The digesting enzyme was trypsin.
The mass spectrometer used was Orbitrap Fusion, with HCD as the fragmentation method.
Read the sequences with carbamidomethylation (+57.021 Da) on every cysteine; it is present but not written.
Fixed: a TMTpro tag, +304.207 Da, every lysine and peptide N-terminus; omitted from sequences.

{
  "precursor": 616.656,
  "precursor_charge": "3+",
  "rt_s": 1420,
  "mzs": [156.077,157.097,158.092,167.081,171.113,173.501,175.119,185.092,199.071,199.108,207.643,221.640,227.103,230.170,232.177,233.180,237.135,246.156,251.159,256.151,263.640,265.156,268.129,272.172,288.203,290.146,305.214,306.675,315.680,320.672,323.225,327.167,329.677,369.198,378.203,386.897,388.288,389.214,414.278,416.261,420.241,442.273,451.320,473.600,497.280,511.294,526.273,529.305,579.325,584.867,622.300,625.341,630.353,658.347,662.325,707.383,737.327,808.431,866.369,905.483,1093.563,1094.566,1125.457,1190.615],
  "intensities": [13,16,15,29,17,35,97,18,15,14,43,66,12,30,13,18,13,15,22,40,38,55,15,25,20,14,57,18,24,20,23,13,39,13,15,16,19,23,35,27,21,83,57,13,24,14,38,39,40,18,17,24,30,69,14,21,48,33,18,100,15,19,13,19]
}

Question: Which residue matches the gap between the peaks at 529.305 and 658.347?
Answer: The spacing of 129.042 matches glutamate (E), whose residue mass is 129.043.

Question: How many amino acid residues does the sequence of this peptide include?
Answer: Residues: 14.

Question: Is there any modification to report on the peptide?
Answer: No, none to report.

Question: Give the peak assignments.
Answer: y1 at 175.119 | y2 at 288.203 | y4 at 416.261 | y5 at 579.325 | y6 at 707.383 | y7 at 808.431 | y8 at 905.483 | y10 at 1093.563 | y11 at 1190.615 | b1 at 442.273 | b1^2+ at 221.640 | b2 at 529.305 | b2^2+ at 265.156 | b3 at 658.347 | b3^2+ at 329.677 | b4^2+ at 378.203 | y1-NH3 at 158.092 | b2-H2O at 511.294 | b2-H2O^2+ at 256.151 | b3-H2O^2+ at 320.672 | b4-H2O^2+ at 369.198 | a1 at 414.278 | a3 at 630.353 | PS-CO internal at 157.097 | PS-H2O internal at 167.081 | TP-CO internal at 171.113 | PS internal at 185.092 | TP internal at 199.108 | EP internal at 227.103 | PTQ internal at 327.167 | intact tag at 305.214 | y10 13C at 1094.566

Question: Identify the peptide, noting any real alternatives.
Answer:
1) HSEPSTPTQYGALR	99%

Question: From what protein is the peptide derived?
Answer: Disks large-associated protein 2 (Dlgap2, P97837), residues 810 to 823.

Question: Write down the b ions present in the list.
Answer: b1, b2, b3 and b4.

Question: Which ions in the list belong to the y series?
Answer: y1, y2, y4, y5, y6, y7, y8, y10 and y11.